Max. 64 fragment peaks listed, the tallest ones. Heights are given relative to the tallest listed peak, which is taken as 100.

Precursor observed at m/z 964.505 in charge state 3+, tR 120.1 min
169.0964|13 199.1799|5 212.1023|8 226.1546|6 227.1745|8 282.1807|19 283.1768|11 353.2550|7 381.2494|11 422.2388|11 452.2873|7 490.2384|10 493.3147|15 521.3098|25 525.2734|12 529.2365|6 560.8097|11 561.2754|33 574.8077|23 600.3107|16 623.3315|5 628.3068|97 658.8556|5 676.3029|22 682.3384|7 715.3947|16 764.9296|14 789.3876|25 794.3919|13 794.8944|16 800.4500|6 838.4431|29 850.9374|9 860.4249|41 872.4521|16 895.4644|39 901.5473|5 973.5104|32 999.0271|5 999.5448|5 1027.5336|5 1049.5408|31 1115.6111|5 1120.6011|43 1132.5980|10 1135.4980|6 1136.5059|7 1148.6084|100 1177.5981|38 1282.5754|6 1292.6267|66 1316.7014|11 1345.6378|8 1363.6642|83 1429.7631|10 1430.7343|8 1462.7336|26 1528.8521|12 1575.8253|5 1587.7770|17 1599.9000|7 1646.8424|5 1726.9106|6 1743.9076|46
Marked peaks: 490.2384: y4, 561.2754: y5 +A, 676.3029: y6 +D, 789.3876: y7 +L, 860.4249: y8 +A, 973.5104: y9 +L, 1177.5981: y11 +GF, 1292.6267: y12 +N(+0.98), 1363.6642: y13 +A, 682.3384: y13^2+, 1462.7336: y14 +V, 1575.8253: y15 +L, 1646.8424: y16 +A, 1743.9076: y17 +P, 872.4521: y17^2+, 999.0271: y20^2+ +PGV, 1027.5336: y21^2+ +G, 1132.5980: y23^2+ +PL, 529.2365: b5, 628.3068: b6 +V, 838.4431: b8 +PL, 895.4644: b9 +G, 1049.5408: b11 +PG, 525.2734: b11^2+, 1148.6084: b12 +V, 574.8077: b12^2+, 623.3315: b13^2+ +P, 1316.7014: b14 +A, 658.8556: b14^2+, 715.3947: b15^2+ +L, 1528.8521: b16 +V, 764.9296: b16^2+, 1599.9000: b17 +A, 800.4500: b17^2+, 600.3107: a6, 1120.6011: a12, 169.0964: int(PA), 212.1023: int(GPG), 282.1807: int(PAL), 381.2494: int(AVPL), 422.2388: int(PLGPG), 452.2873: int(PALVA), 521.3098: int(PLGPGV), 999.5448: y20^2+ M+1
First choice: DRGEAVPLGPGVPALVAN(+0.98)GFLALDASNNR
Confidence: very strong, 99%
Modified residues: deamidation on N18; Molecular formula: C126H203N37O41; Monoisotopic mass: 2890.4937 Da; Matched intensity: 85%; Bond coverage: 18 of 28; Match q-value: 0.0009; Source protein: Uncharacterized protein KIAA2013 (Kiaa2013, Q91X21); Protein's organism: Mus musculus; Neutral mass: 2890.493 Da

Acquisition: In terms of species, the sample is from Mus musculus. Sample conditions: material: placental extracellular vesicles; time: embryonic day 10.5; extract: size exclusion chromatography EVs, gel band. Protease used: trypsin. The mass spectrometer used for acquisition was Orbitrap Fusion.